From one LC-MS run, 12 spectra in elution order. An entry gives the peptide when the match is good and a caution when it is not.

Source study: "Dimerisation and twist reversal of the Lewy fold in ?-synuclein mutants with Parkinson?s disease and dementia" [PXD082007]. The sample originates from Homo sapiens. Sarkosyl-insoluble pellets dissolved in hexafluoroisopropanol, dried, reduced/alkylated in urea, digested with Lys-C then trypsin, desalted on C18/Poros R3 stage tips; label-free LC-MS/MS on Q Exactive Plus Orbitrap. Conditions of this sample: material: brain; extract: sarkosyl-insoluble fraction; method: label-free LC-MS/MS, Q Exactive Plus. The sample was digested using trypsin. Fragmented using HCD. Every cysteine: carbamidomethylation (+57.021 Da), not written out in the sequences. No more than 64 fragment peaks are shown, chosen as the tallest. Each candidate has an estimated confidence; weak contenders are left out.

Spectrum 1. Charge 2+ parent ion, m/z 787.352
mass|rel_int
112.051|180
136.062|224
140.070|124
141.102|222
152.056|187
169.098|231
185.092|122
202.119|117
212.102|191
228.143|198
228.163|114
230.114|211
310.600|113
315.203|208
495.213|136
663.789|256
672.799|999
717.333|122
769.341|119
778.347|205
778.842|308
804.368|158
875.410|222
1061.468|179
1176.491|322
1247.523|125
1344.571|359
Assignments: y3 +PAK (315.203), y7 (717.333), y8 +S (804.368), y9 +A (875.410), y11 +GE (1061.468), y12 +D (1176.491), y13 +A (1247.523), y14 +P (1344.571), y14^2+ (672.799), b2 +QT (230.114), y14-H2O^2+ (663.789), b2-H2O (212.102), b5-H2O (495.213), a2 (202.119), prec-H2O^2+ (778.347), prec-NH3^2+ (778.842), PA-CO internal (141.102), PA internal (169.098)
Peptide call: QTPADGEASGESEPAK
Estimated probability: 99%
Other contenders: none
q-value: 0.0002
Neutral mass: 1572.689 Da
Stretches of unproven order: Q1-T2, G6-E7, G10-E13, P14-K16

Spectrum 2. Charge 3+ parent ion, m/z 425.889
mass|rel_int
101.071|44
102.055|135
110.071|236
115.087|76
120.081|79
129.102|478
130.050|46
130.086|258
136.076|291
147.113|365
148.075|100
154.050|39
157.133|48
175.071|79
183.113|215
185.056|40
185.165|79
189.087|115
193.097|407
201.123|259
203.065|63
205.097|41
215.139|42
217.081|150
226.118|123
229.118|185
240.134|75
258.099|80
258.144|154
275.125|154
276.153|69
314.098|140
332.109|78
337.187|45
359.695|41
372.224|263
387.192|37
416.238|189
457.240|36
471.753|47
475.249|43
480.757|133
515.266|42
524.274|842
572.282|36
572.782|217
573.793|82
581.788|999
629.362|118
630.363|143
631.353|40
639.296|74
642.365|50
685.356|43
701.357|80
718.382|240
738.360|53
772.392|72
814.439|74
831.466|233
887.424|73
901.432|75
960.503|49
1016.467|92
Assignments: y1 +K (147.113), y2 +E (276.153), y4 +AQ (475.249), y5 +R (631.353), y6 +S (718.382), y6^2+ (359.695), y7 +L (831.466), y7^2+ (416.238), y8 +E (960.503), y8^2+ (480.757), y9^2+ +S (524.274), y10^2+ +D (581.788), b2 +LD (229.118), y1-H2O (129.102), y1-NH3 (130.086), y2-H2O (258.144), y4-H2O (457.240), y6-NH3 (701.357), y7-NH3 (814.439), y8-H2O^2+ (471.753), y9-H2O^2+ (515.266), y10-H2O^2+ (572.782), a2 (201.123), DS-CO internal (175.071), DS-H2O internal (185.056), SE-CO internal (189.087), DS internal (203.065), SE internal (217.081), DSE-H2O internal (314.098), DSE internal (332.109), immonium Q (101.071), immonium E (102.055)
Peptide call: LDSELSRAQEK
Estimated probability: 99%
Other contenders: none
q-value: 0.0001
Neutral mass: 1274.645 Da
Stretches of unproven order: A8-Q9

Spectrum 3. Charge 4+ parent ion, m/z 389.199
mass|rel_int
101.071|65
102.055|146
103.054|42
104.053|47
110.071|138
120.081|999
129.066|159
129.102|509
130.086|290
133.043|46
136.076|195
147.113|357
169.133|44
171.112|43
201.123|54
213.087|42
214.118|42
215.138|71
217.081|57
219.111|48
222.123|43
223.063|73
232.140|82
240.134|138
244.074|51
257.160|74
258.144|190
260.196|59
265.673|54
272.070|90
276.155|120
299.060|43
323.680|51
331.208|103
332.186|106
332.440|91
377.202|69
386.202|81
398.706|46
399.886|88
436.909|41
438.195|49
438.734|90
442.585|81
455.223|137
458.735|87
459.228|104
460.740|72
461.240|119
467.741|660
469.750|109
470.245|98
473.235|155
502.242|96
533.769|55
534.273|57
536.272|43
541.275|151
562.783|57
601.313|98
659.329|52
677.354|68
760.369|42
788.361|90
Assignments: y1 +K (147.113), y2 +E (276.155), y3 +T (377.202), y7^2+ (467.741), y8^2+ +F (541.275), b2 +KQ (257.160), b3 +E (386.202), b4 +S (473.235), y1-H2O (129.102), y1-NH3 (130.086), y2-H2O (258.144), y5-NH3 (601.313), y7-H2O^2+ (458.735), y7-NH3^2+ (459.228), b2-NH3 (240.134), b2-H2O^2+ (120.081), b4-H2O (455.223), ES internal (217.081), immonium Q (101.071), immonium E (102.055), immonium C(cam) (133.043)
Peptide call: KQESFCRLQTEK
Estimated probability: 99%
Other contenders: none
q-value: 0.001
Neutral mass: 1552.767 Da
Stretches of unproven order: K1-Q2, C6-Q9

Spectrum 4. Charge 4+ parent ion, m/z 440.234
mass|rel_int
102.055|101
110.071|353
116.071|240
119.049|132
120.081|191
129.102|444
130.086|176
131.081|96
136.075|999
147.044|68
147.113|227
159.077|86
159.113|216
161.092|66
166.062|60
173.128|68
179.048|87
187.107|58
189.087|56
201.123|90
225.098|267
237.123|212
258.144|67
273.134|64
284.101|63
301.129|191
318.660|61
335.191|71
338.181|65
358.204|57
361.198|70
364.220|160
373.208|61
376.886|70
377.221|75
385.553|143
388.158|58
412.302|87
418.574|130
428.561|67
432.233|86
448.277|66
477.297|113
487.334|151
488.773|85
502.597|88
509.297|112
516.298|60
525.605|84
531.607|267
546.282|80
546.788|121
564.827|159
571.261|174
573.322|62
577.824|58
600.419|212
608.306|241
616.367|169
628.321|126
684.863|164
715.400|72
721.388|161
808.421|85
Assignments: y1 +K (147.113), y3^2+ +PE (187.107), b2 +TV (201.123), b4 +AT (373.208), b6 +SL (573.322), y1-H2O (129.102), y1-NH3 (130.086), y2-H2O (258.144), a2 (173.128), immonium E (102.055), immonium H (110.071), immonium Y (136.075)
Peptide call: TVATSLQHLRDYPEK
Estimated probability: 90%
Other contenders: none
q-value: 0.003
Neutral mass: 1756.907 Da
Stretches of unproven order: T1-V2, A3-T4, S5-L6, Q7-Y12, P13-E14

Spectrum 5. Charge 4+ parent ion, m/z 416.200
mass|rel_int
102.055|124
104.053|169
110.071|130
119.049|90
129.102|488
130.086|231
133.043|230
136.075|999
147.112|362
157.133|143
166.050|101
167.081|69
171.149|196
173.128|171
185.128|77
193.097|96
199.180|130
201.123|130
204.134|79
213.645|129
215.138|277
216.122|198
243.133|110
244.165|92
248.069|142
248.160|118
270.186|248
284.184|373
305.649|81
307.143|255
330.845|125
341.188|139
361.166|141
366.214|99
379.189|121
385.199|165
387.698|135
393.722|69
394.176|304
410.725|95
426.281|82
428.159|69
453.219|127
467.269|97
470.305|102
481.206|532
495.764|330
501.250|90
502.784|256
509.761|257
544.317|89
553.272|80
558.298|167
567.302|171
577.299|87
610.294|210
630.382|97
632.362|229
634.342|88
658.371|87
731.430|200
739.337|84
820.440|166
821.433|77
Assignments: y1 +K (147.112), y2 +C (307.143), y3 +S (394.176), y4 +S (481.206), y12^3+ (501.250), b2 +CS (248.069), b6^2+ (387.698), b7^2+ +M (453.219), b8^2+ +L (509.761), y1-H2O (129.102), y1-NH3 (130.086), y6-H2O (739.337), b6-NH3^2+ (379.189), a1 (133.043), immonium E (102.055), immonium M (104.053), immonium Y (136.075)
Peptide call: CSIKERMLYSSCK
Estimated probability: 99%
Other contenders: none
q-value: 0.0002
Neutral mass: 1660.771 Da
Stretches of unproven order: I3-R6

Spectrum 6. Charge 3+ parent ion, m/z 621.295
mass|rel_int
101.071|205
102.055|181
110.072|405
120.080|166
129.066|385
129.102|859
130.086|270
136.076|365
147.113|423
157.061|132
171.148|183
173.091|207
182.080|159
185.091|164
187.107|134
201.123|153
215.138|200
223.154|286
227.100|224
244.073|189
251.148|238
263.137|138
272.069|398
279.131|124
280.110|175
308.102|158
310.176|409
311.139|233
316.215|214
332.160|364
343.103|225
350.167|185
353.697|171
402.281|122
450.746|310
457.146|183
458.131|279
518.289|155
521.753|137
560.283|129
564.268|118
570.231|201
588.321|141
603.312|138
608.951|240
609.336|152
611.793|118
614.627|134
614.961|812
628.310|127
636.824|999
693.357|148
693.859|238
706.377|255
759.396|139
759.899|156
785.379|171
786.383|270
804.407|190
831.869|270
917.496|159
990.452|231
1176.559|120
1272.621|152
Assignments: -
Peptide call: no reliable match
Neutral mass: 1860.863 Da

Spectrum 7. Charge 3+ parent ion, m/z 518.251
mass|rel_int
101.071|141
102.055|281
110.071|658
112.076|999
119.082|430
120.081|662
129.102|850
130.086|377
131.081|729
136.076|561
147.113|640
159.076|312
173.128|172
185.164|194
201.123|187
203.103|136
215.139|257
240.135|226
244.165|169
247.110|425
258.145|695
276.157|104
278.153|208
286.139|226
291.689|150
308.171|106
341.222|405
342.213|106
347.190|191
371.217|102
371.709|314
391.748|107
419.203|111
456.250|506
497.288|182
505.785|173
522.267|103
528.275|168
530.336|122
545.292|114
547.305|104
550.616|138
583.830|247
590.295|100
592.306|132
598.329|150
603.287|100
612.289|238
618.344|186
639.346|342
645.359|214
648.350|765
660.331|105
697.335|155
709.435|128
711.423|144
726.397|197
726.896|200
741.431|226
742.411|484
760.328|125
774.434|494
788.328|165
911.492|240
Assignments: -
Peptide call: not identified
Neutral mass: 1551.731 Da

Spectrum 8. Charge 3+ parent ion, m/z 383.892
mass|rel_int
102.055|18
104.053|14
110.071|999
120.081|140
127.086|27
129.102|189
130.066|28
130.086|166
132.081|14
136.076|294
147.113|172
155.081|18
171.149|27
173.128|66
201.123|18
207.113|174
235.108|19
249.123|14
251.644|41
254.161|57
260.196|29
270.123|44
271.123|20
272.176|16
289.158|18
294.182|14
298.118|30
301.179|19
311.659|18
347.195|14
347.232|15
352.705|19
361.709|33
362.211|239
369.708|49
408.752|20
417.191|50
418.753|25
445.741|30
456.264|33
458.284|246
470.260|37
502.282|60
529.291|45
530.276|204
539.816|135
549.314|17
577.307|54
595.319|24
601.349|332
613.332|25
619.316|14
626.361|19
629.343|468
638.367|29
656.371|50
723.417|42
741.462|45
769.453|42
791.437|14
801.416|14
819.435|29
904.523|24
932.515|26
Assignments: y1 +K (147.113), y2 +L (260.196), y3 +S (347.232), y7^2+ (408.752), y8^2+ +V (458.284), y9^2+ +Y (539.816), b2 +AY (235.108), b8^2+ (445.741), b9^2+ +L (502.282), y1-H2O (129.102), y1-NH3 (130.086), a2 (207.113), immonium E (102.055), immonium Y (136.076)
Peptide call: AYVRAELSLK
Estimated probability: 99%
Other contenders: none
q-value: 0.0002
Neutral mass: 1148.654 Da
Stretches of unproven order: R4-L7

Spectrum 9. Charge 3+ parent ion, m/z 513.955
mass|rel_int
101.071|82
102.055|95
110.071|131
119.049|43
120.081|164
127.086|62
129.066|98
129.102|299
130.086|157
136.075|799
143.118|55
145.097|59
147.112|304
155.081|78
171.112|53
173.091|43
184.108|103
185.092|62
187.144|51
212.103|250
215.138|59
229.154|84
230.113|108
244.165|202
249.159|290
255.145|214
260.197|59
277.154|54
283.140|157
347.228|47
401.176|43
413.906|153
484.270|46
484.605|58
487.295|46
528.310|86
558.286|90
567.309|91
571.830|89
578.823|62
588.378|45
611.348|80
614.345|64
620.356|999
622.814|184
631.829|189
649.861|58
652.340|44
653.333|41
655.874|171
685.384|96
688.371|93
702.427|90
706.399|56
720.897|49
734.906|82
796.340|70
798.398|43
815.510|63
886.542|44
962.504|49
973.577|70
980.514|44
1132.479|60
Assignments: y1 +K (147.112), y2 +L (260.197), y3 +S (347.228), y10^2+ (528.310), y11^2+ +S (571.830), y12^2+ +P (620.356), y13^2+ +A (655.874), y14^2+ +T (706.399), y15^2+ +G (734.906), b2 +AG (129.066), b3 +T (230.113), y1-H2O (129.102), y1-NH3 (130.086), y7-H2O (685.384), y12-H2O^2+ (611.348), b3-H2O (212.103), b4-H2O (283.140), b14-H2O^2+ (631.829), b15-H2O^2+ (688.371), a2 (101.071), GL-CO internal (143.118), TA-CO internal (145.097), TA-H2O internal (155.081), GL internal (171.112), TA internal (173.091), PS internal (185.092), PSPRVD internal (652.340)
Peptide call: AGTAPSPRVDAGLSLK
Estimated probability: 99%
Other contenders: none
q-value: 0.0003
Neutral mass: 1538.843 Da
Stretches of unproven order: P7-L13
Probable co-eluting peptide: YLECSALTQRGLK/3 at m/z 513.60, with b2 (277.154), y6 (702.427), y7 (815.510), y8 (886.542), y9 (973.577)

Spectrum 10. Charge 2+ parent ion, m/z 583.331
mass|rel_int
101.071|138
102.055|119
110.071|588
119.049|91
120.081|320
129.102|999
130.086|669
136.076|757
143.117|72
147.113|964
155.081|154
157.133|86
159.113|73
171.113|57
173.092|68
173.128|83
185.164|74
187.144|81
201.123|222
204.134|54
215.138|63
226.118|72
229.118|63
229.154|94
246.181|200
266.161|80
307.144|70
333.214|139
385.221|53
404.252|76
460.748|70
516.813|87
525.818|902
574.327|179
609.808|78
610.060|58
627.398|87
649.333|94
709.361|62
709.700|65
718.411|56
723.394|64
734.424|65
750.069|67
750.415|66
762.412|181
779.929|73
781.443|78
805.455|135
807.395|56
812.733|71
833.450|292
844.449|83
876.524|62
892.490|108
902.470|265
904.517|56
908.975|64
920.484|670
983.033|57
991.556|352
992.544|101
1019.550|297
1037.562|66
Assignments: y1 +K (147.113), y2 +V (246.181), y3 +S (333.214), y4 +A (404.252), y7 +TYL (781.443), y9^2+ +LR (525.818), b2 +DL (229.118), b3 +R (385.221), b5 +TY (649.333), b6 +L (762.412), b7 +A (833.450), b8 +S (920.484), b8^2+ (460.748), b9 +V (1019.550), y1-H2O (129.102), y1-NH3 (130.086), y2-NH3 (229.154), y9-H2O^2+ (516.813), b8-H2O (902.470), a2 (201.123), a7 (805.455), a8 (892.490), a9 (991.556), prec-H2O^2+ (574.327), immonium Y (136.076)
Peptide call: DLRTYLASVK
Estimated probability: 99%
Other contenders: none
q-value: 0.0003
Neutral mass: 1164.647 Da
Stretches of unproven order: T4-Y5

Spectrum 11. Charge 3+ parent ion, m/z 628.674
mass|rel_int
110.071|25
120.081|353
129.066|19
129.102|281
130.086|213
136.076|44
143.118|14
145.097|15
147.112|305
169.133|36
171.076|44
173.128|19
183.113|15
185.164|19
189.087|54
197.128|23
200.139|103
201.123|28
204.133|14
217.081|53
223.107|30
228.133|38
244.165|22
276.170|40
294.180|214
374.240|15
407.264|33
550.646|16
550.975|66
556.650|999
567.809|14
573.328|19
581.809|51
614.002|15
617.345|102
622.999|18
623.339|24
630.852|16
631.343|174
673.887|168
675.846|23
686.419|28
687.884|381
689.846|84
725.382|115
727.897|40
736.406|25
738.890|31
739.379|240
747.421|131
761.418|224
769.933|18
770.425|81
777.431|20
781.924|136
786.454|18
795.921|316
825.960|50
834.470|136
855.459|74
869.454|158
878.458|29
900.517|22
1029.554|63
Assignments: y1 +K (147.112), y2 +F (294.180), y3 +L (407.264), y3^2+ (204.133), y13^2+ (736.406), y15^2+ +PV (834.470), y15^3+ (556.650), b2 +TD (217.081), b13^2+ (689.846), b14^2+ +V (739.379), b15^2+ +L (795.921), b16^2+ +F (869.454), y1-H2O (129.102), y1-NH3 (130.086), y2-H2O (276.170), y13-NH3^2+ (727.897), y14-NH3^2+ (777.431), y15-NH3^2+ (825.960), a2 (189.087), prec-NH3^3+ (622.999), immonium F (120.081), prec-NH3^3+ isotope (623.339)
Peptide call: TDPVTGRSRGFGFVLFK
Estimated probability: 90%
Other contenders: none
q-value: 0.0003
Neutral mass: 1883.000 Da
Stretches of unproven order: T1-D2, P3-V4, T5-F13

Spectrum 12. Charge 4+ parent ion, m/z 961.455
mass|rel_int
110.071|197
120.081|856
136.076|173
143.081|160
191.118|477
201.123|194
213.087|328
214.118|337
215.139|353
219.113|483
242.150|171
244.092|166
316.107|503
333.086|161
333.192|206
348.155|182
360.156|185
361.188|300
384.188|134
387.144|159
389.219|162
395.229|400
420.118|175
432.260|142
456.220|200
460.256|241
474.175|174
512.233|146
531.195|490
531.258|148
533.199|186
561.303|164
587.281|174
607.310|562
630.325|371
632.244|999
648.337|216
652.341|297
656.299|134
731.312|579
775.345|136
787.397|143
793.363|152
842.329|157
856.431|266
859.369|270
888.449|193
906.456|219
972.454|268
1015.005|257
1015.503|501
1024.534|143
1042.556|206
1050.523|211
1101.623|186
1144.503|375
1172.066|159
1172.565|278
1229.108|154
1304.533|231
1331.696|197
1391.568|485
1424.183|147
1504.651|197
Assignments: y4 (456.220), y6 +PV (652.341), y8 +GF (856.431), y19^2+ (1015.005), y20^2+ +A (1050.523), y22^2+ +DQ (1172.066), b2 +AF (219.113), b3 +E (348.155), b9 (1144.503), a2 (191.118), QIF internal (389.219), immonium H (110.071), immonium F (120.081), immonium Y (136.076), y19^2+ isotope (1015.503), y22^2+ isotope (1172.565)
Peptide call: AFEYNMQIFNELDQAGSTLARETLEDGFPVHDGK
Estimated probability: 90%
Other contenders: none
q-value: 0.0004
Neutral mass: 3841.791 Da
Stretches of unproven order: A1-F2, Y4-F9, N10-L12, D13-Q14, G16-D26, G27-F28, P29-V30, H31-K34